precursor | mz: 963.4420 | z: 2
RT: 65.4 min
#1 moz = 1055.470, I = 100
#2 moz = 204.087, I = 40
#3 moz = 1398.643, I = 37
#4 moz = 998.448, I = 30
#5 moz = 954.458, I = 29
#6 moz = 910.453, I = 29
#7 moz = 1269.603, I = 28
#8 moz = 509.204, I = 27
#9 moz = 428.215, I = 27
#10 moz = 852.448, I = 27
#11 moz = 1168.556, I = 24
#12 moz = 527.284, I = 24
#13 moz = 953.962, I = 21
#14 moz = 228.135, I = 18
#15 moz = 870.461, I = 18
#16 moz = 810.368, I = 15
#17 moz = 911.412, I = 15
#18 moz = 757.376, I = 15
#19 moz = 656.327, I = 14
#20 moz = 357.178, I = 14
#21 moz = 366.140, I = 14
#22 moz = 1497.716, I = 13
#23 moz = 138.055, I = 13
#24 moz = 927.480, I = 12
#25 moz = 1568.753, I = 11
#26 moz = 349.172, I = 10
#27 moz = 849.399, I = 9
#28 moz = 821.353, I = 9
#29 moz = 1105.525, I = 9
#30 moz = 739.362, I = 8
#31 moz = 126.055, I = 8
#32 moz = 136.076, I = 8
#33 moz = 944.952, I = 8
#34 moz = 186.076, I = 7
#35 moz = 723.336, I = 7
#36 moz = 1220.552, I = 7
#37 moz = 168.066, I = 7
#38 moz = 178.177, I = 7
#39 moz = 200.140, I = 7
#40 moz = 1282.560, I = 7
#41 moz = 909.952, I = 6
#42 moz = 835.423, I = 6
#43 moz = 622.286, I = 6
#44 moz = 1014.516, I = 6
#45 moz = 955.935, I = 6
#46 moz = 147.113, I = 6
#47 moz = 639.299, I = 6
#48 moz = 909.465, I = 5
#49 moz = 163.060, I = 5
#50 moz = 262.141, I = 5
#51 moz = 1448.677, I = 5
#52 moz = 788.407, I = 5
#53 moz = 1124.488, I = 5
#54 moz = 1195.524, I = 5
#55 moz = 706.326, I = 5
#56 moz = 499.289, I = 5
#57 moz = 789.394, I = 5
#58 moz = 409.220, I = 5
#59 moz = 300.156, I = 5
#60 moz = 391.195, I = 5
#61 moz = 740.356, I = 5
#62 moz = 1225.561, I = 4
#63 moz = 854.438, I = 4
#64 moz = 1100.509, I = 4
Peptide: MSMKEVDEQ[Deamidated]MLNVQN[Deamidated]K, 15%; or MSMKEVDEQMLNVQ[Deamidated]N[Deamidated]K, 15%; or MSMKEVDEQMLN[Deamidated]VQN[Deamidated]K, 5%
Same sequence; the site is what is uncertain.
Neutral mass: 1924.869 Da
Peak annotations (first sequence):
#1 moz = 1055.470, I = 100, ion = unassigned
#2 moz = 204.087, I = 40, ion = unassigned
#3 moz = 1398.643, I = 37, ion = unassigned
#4 moz = 998.448, I = 30, ion = unassigned
#5 moz = 954.458, I = 29, ion = unassigned
#6 moz = 910.453, I = 29, ion = unassigned
#7 moz = 1269.603, I = 28, ion = unassigned
#8 moz = 509.204, I = 27, ion = unassigned
#9 moz = 428.215, I = 27, ion = unassigned
#10 moz = 852.448, I = 27, ion = unassigned
#11 moz = 1168.556, I = 24, ion = unassigned
#12 moz = 527.284, I = 24, ion = unassigned
#13 moz = 953.962, I = 21, ion = unassigned
#14 moz = 228.135, I = 18, ion = unassigned
#15 moz = 870.461, I = 18, ion = unassigned
#16 moz = 810.368, I = 15, ion = unassigned
#17 moz = 911.412, I = 15, ion = unassigned
#18 moz = 757.376, I = 15, ion = unassigned
#19 moz = 656.327, I = 14, ion = unassigned
#20 moz = 357.178, I = 14, ion = unassigned
#21 moz = 366.140, I = 14, ion = unassigned
#22 moz = 1497.716, I = 13, ion = unassigned
#23 moz = 138.055, I = 13, ion = unassigned
#24 moz = 927.480, I = 12, ion = unassigned
#25 moz = 1568.753, I = 11, ion = unassigned
#26 moz = 349.172, I = 10, ion = unassigned
#27 moz = 849.399, I = 9, ion = unassigned
#28 moz = 821.353, I = 9, ion = b7
#29 moz = 1105.525, I = 9, ion = y9
#30 moz = 739.362, I = 8, ion = unassigned
#31 moz = 126.055, I = 8, ion = unassigned
#32 moz = 136.076, I = 8, ion = unassigned
#33 moz = 944.952, I = 8, ion = unassigned
#34 moz = 186.076, I = 7, ion = unassigned
#35 moz = 723.336, I = 7, ion = unassigned
#36 moz = 1220.552, I = 7, ion = y10
#37 moz = 168.066, I = 7, ion = unassigned
#38 moz = 178.177, I = 7, ion = unassigned
#39 moz = 200.140, I = 7, ion = unassigned
#40 moz = 1282.560, I = 7, ion = unassigned
#41 moz = 909.952, I = 6, ion = unassigned
#42 moz = 835.423, I = 6, ion = unassigned
#43 moz = 622.286, I = 6, ion = unassigned
#44 moz = 1014.516, I = 6, ion = unassigned
#45 moz = 955.935, I = 6, ion = unassigned
#46 moz = 147.113, I = 6, ion = y1
#47 moz = 639.299, I = 6, ion = unassigned
#48 moz = 909.465, I = 5, ion = unassigned
#49 moz = 163.060, I = 5, ion = unassigned
#50 moz = 262.141, I = 5, ion = y2
#51 moz = 1448.677, I = 5, ion = y12
#52 moz = 788.407, I = 5, ion = unassigned
#53 moz = 1124.488, I = 5, ion = unassigned
#54 moz = 1195.524, I = 5, ion = unassigned
#55 moz = 706.326, I = 5, ion = b6
#56 moz = 499.289, I = 5, ion = unassigned
#57 moz = 789.394, I = 5, ion = unassigned
#58 moz = 409.220, I = 5, ion = unassigned
#59 moz = 300.156, I = 5, ion = unassigned
#60 moz = 391.195, I = 5, ion = unassigned
#61 moz = 740.356, I = 5, ion = unassigned
#62 moz = 1225.561, I = 4, ion = unassigned
#63 moz = 854.438, I = 4, ion = unassigned
#64 moz = 1100.509, I = 4, ion = unassigned

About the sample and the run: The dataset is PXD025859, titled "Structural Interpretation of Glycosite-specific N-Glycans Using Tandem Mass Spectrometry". Proteins reduced (DTT), alkylated (iodoacetamide), trypsin digested twice, desalted on C18/HLB; intact glycopeptides enriched by Oasis MAX and/or ZIC-HILIC in different orders; some treated with exoglycosidases; LC-MS/MS on Orbitrap Fusion Lumos with stepped collision energy. Sample details: organism: Mus musculus; material: brain; treatment: sialidase. Enzymatic digestion was performed using trypsin. Instrument: Orbitrap Fusion Lumos, HCD.